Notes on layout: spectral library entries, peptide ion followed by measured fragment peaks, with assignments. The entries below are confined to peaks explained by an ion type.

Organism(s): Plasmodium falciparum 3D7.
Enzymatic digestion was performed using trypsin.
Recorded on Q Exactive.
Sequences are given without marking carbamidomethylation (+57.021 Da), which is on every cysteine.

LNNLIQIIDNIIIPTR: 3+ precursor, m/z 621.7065
• 599.387; I=100 [y5]
• 486.304; I=41 [y4]
• 373.219; I=36 [y3]
• 941.538; I=15 [y8]
• 342.177; I=14 [b3]
• 356.192; I=13 [y3-NH3]
• 228.134; I=11 [b2]
• 792.458; I=10 [b7-NH3]
• 455.260; I=9 [b4]
• 175.119; I=8 [y1]
• 826.511; I=8 [y7]
• 809.489; I=7 [b7]
• 696.409; I=7 [b6]
• 679.376; I=7 [b6-NH3]
• 568.346; I=7 [b5]
• 712.467; I=7 [y6]
• 343.160; I=6 [internal-IDN]
• 551.320; I=6 [b5-NH3]
• 438.236; I=5 [b4-NH3]
• 199.180; I=5 [internal-LI-CO]
• 242.150; I=5 [internal-IQ]
• 230.078; I=5 [internal-DN]
• 200.140; I=5 [a2]
• 227.176; I=4 [internal-LI]
• 924.516; I=4 [y8-NH3]
• 355.233; I=4 [internal-LIQ]
• 427.266; I=4 [a4]
• 325.151; I=3 [b3-NH3]
• 341.219; I=3 [internal-NLI]
• 1054.626; I=3 [y9]
• 469.277; I=3 [y4-NH3]
• 229.094; I=2 [internal-NN]
• 1037.602; I=2 [b9]
• 229.117; I=2 [internal-ID]
How sure: 0.99

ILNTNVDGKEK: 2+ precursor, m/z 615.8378
• 1004.498; I=100 [y9]
• 199.180; I=66 [a2]
• 1230.674; I=55 [precursor]
• 1117.581; I=47 [y10]
• 986.492; I=32 [y9-H2O]
• 890.455; I=32 [y8]
• 227.175; I=28 [b2]
• 987.468; I=27 [y9-NH3]
• 789.408; I=23 [y7]
• 461.271; I=20 [y4]
• 576.297; I=16 [y5]
• 550.785; I=11 [y10-NH3++]
• 216.098; I=9 [internal-NT]
• 341.218; I=7 [b3]
• 147.113; I=6 [y1]
• 675.370; I=6 [y6]
• 228.134; I=5 [internal-LN]
• 445.734; I=5 [y8++]
• 258.144; I=5 [y2-H2O]
• 186.124; I=3 [internal-GK]
• 276.157; I=3 [y2]
• 200.141; I=3 [internal-LN-CO]
• 130.086; I=2 [y1-NH3]
How sure: 0.99